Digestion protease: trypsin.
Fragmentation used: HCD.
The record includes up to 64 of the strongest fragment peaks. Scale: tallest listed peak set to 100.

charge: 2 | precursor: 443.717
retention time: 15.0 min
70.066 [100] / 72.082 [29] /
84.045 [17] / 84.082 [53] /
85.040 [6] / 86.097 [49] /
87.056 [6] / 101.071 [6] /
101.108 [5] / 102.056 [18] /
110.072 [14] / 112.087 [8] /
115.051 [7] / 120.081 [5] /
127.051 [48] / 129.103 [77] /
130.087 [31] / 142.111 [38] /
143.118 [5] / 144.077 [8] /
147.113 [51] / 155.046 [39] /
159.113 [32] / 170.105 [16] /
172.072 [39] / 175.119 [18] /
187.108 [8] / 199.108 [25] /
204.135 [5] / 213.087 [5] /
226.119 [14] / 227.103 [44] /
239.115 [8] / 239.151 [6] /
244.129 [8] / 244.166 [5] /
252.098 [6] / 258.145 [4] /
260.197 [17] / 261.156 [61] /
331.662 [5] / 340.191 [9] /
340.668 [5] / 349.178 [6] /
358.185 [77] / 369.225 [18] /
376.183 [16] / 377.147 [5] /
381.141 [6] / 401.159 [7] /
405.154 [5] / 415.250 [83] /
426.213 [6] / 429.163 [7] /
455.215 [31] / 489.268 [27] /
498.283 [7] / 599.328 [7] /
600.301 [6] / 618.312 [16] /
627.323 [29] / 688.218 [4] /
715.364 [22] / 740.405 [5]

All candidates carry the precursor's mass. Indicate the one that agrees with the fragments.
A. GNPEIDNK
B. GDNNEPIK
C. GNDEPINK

A fits best. Match counts for b and y ions: 8 for A, 2 for B and 5 for C.

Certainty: very strong
Matched peaks:
immonium P	70.066
immonium E-H2O	84.045
immonium K-NH3	84.082
immonium L/I	86.097
immonium N	87.056
immonium K	101.108
immonium E	102.056
y(1)-H2O	129.103
y(1)-NH3	130.087
a(2)	144.077
y(1)	147.113
b(2)-NH3	155.046
b(2)	172.072
PE-CO internal	199.108
PE internal	227.103
y(2)-NH3	244.129
b(3)-NH3	252.098
y(2)	261.156
PEI internal	340.191
y(6)-H2O(2+)	349.178
y(6)(2+)	358.185
y(3)	376.183
b(4)-NH3	381.141
PEID internal	455.215
y(4)	489.268
y(5)-H2O	600.301
y(5)	618.312
y(6)	715.364